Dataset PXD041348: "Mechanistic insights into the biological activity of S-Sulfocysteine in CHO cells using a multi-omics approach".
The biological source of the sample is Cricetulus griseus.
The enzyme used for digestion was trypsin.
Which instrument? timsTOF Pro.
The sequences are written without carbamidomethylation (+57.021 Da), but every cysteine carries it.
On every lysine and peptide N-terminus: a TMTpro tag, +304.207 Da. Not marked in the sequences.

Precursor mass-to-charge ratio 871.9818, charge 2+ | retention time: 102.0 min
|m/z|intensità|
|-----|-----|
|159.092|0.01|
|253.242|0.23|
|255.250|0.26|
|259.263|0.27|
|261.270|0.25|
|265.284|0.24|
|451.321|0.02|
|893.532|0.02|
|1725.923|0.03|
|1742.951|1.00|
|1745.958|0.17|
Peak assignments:
precursor 1742.951
y1 451.321
y5 893.532
imm(W) 159.092
Leading candidate: NTGSWEEALK, toss-up
Measured neutral mass: 1741.949 Da